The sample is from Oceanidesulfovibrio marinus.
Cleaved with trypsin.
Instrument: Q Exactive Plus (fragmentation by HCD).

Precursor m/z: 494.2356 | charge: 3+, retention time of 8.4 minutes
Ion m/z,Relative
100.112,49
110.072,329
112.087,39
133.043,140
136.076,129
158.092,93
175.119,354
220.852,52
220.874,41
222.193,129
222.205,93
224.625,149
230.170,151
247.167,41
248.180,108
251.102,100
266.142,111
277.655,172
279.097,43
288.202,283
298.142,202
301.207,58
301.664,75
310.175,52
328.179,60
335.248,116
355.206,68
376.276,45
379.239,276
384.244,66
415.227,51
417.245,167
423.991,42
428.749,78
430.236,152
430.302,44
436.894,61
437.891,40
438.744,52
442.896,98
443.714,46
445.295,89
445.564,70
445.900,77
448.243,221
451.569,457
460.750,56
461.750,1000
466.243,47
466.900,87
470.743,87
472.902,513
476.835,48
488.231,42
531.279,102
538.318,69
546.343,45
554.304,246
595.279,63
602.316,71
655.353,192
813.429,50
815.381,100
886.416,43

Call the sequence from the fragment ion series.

The precursor is at m/z 494.2356, its charge is 3+, and its neutral mass is 1479.685 Da.

y ladder as read from the C-terminus, with water plus a proton (19.018) as the base:
y1 175.119: +156.101 = R
y2 288.202: +113.083 = L/I
y3 417.245: +129.043 = E
y4 554.304: +137.059 = H
y5 655.353: +101.049 = T
y6 815.381: +160.028 = C(+57.02)
y7 886.416: +71.035 = A
Remainder from the last y ion to MH+: 594.28 = an unread stretch

b ladder (N-terminus first), start = proton (1.007):
b1 301.207: +300.200 = A with the terminal +229.16
b2 448.243: +147.036 = M(+15.99)
b3 595.279: +147.036 = M(+15.99)

Peptide: [+229.1629]-AM[+15.9949]M[+15.9949]AC[+57.0215]THELR | calculated mass: 1479.684 Da. The masses do not tell L from I, so that choice is not read from the ladders.

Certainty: 99%
Marked peaks: y1 = 175.12 | y2 = 288.20 | y3 = 417.25 | y4 = 554.30 | y4 2+ = 277.66 | y5 = 655.35 | y5 2+ = 328.18 | y6 = 815.38 | y7 = 886.42 | y7 2+ = 443.71 | b1 = 301.21 | b2 = 448.24 | b3 = 595.28 | y1-NH3 = 158.09 | b2-CH4SO = 384.24 | b2-H2O = 430.24 | b3-CH4SO = 531.28 | b4-CH4SO = 602.32 | precursor-CH4SO 3+ = 472.90 | precursor-H2O 3+ = 488.23 | H immonium = 110.07 | R-NH3 immonium = 112.09 | C(cam) immonium = 133.04 | intact tag = 230.17